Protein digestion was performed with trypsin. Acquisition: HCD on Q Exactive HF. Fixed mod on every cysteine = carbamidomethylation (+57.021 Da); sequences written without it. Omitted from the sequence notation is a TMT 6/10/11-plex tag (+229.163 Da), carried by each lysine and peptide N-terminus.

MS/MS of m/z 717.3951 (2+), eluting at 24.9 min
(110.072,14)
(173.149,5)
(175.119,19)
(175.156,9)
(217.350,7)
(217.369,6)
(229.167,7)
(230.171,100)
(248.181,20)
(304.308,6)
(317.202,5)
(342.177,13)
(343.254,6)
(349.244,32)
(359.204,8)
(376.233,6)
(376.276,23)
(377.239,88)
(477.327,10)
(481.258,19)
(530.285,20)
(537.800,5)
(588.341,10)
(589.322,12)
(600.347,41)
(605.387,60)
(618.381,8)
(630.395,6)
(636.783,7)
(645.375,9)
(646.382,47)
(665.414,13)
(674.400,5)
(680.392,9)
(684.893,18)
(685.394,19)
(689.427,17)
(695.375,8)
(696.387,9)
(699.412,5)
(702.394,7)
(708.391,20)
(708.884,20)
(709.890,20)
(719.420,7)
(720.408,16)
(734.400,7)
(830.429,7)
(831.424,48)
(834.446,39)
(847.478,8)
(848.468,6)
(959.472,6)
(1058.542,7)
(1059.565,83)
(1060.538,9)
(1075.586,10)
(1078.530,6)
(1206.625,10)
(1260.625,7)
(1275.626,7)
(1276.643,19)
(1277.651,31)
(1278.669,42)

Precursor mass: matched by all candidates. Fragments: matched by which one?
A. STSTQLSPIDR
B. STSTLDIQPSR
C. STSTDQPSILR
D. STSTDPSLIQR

STSTLDIQPSR, choice B.

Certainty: firm
Peak annotations: 175.12 (y1); 230.17 (intact tag); 317.20 (b1); 342.18 (y3-17); 359.20 (y3); 600.35 (y5); 708.39 (precursor-18^2+); 708.88 (precursor-17^2+); 719.42 (b5); 834.45 (b6); 1058.54 (b8-17); 1075.59 (b8)